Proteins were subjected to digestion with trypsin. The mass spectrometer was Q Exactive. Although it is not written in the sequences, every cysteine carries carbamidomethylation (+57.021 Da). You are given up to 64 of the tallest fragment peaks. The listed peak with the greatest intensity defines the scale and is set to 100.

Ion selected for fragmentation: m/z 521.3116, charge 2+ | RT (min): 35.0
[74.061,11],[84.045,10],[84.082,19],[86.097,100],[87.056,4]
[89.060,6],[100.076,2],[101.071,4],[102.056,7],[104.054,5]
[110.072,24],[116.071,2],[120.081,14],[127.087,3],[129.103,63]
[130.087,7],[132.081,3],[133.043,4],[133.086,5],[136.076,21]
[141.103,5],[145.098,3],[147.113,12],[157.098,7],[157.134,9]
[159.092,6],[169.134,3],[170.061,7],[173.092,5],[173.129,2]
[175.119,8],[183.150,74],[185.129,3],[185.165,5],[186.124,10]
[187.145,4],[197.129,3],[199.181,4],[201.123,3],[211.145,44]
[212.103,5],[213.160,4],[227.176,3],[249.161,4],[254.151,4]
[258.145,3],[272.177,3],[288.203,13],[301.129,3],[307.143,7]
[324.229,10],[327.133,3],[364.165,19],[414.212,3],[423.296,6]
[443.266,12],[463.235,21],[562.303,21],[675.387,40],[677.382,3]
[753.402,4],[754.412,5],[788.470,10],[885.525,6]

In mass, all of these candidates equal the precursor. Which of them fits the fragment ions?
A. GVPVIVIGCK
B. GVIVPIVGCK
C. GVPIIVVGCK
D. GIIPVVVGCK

Choice C (GVPIIVVGCK).

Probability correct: 0.99
Interpreted peaks: imm(K-NH3) (84.082) | imm(L/I) (86.097) | a2 (129.103) | y1-NH3 (130.087) | imm(C(cam)) (133.043) | y1 (147.113) | b2 (157.098) | internal VP-CO (169.134) | internal PI-CO (183.150) | internal IV-CO (185.165) | internal VP (197.129) | internal II-CO (199.181) | internal PI (211.145) | internal IV (213.160) | internal II (227.176) | b3 (254.151) | y2 (307.143) | internal PII (324.229) | y3 (364.165) | internal VPII (423.296) | y8++ (443.266) | y4 (463.235) | y5 (562.303) | y6 (675.387) | y7 (788.470) | y8 (885.525)